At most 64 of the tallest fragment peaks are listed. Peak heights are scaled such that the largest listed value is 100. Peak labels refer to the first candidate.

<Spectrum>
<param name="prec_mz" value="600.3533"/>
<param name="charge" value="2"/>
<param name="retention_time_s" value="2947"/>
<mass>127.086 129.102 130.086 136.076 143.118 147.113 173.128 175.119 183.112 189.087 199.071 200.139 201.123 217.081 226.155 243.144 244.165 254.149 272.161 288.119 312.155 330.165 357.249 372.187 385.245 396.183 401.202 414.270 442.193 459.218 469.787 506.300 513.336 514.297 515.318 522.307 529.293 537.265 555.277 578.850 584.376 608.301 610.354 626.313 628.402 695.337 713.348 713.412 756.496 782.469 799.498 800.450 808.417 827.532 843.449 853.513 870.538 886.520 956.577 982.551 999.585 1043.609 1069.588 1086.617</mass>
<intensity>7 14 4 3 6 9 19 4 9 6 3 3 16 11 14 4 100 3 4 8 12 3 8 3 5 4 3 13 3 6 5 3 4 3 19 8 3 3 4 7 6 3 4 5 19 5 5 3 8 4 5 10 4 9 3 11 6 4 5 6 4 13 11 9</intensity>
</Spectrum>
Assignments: 147.113 = y1+, 244.165 = y2+, 357.249 = y3+, 414.270 = y4+, 515.318 = y5+, 628.402 = y6+, 799.498 = y7+, 870.538 = y8+, 999.585 = y9+, 1086.617 = y10+, 201.123 = b2+, 330.165 = b3+, 401.202 = b4+, 843.449 = b8+, 129.102 = y1-H2O+, 130.086 = y1-NH3+, 226.155 = y2-H2O+, 782.469 = y7-NH3+, 853.513 = y8-NH3+, 982.551 = y9-NH3+, 1069.588 = y10-NH3+, 183.112 = b2-H2O+, 312.155 = b3-H2O+, 555.277 = b5-NH3+, 173.128 = a2+, 189.087 = int SE-CO, 199.071 = int SE-H2O, 217.081 = int SE, 243.144 = int AK[+43.0058], 254.149 = int LTG-H2O, 272.161 = int LTG, 288.119 = int SEA, 372.187 = int EAK[+43.0058], 385.245 = int LTGI, 459.218 = int SEAK[+43.0058]
Peptide candidates:
1. ISEAK[+43.0058]LTGIPK - 98%
Formula: C53H94N14O17 | Calculated mass: 1198.6921 Da | Mass error: -0.1 ppm | Order not fixed by the main ion series: none

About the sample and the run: Sample species: Homo sapiens. Experimental condition: clinical group: histologically normal; time: adult; material: spinal cord; extract: basic reversed-phase peptide fractionation; method: basic reversed-phase fractionation, LTQ Orbitrap Elite; fraction: 09. Digest: trypsin. Precursors were fragmented using HCD.